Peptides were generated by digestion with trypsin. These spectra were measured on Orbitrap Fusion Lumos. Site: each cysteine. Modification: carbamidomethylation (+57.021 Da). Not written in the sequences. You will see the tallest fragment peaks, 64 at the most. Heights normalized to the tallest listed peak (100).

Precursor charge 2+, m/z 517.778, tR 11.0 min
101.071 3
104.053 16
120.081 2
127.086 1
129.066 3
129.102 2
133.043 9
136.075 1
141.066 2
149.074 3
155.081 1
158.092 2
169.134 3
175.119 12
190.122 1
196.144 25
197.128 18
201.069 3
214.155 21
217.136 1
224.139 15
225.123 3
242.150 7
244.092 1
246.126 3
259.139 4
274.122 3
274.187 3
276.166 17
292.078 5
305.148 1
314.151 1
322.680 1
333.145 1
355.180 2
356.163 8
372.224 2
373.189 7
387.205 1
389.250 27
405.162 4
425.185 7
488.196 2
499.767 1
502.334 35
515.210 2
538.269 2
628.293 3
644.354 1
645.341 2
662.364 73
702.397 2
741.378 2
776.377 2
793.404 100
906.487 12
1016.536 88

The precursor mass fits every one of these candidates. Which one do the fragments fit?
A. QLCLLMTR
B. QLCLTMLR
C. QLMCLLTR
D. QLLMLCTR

C fits best.

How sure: 99%
Ion assignments: 101.071 (a1), 104.053 (M immonium), 133.043 (C(cam) immonium), 158.092 (y1-NH3), 175.119 (y1), 214.155 (a2), 224.139 (b2-H2O), 225.123 (b2-NH3), 242.150 (b2), 246.126 (internal CL-CO), 259.139 (y2-NH3), 274.122 (internal CL), 276.166 (y2), 292.078 (internal MC), 322.680 (y5-H2O^2+), 355.180 (b3-H2O), 356.163 (b3-NH3), 372.224 (y3-NH3), 373.189 (b3), 387.205 (internal CLL), 389.250 (y3), 405.162 (internal LMC), 502.334 (y4), 515.210 (b4-H2O), 628.293 (b5-H2O), 644.354 (y5-H2O), 645.341 (y5-NH3), 662.364 (y5), 741.378 (b6-H2O), 776.377 (y6-NH3), 793.404 (y6), 906.487 (y7)